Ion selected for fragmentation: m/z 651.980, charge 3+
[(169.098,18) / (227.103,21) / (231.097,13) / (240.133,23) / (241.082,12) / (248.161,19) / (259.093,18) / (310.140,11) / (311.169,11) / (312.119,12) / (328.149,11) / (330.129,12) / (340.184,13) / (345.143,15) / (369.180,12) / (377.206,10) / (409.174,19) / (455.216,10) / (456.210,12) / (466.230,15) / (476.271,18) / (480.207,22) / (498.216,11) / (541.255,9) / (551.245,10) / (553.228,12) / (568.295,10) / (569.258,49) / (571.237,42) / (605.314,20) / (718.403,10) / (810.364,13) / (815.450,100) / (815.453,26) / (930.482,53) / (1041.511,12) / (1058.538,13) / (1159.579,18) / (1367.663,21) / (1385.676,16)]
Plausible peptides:
  EEAPAAPETQDPLEVETK	99%
PTMs: none
Elemental formula: C83H132N20O34
Backbone bonds with an ion: 13 of 17
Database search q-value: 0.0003
Protein: Uncharacterized protein LOC101494711 (LOC101494711, O65742)
Location: 67-84
Measured neutral mass: 1952.918 Da
Order not fixed by the main ion series: P4-A5, P7-E8, T17-K18
Annotated peaks: {"y7": 815.450, "y8": 930.482, "b6": 569.258, "int. PETQD": 571.237, "int. APA": 240.133, "b5-18": 480.207, "int. PE": 227.103, "y12-18": 1367.663, "y5": 605.314, "y2": 248.161, "b4-18": 409.174, "y10": 1159.579, "y4": 476.271, "b2": 259.093, "int. AP": 169.098, "y12": 1385.676, "int. PAAPE": 466.230, "int. TQD": 345.143, "int. PLE": 340.184, "a2": 231.097, "y9": 1058.538, "int. EAPA": 369.180, "y9-17": 1041.511, "b3-18": 312.119, "int. PETQ": 456.210, "b2-18": 241.082, "b3": 330.129, "int. PET-18": 310.140, "int. PET": 328.149, "b5": 498.216, "int. APAA": 311.169, "y6": 718.403, "b6-18": 551.245, "int. DPLE": 455.216, "y3": 377.206, "int. PLEVE": 568.295}

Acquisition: The sample was sourced from Cicer arietinum. Cleaved with trypsin. Spectrometer: TripleTOF 6600.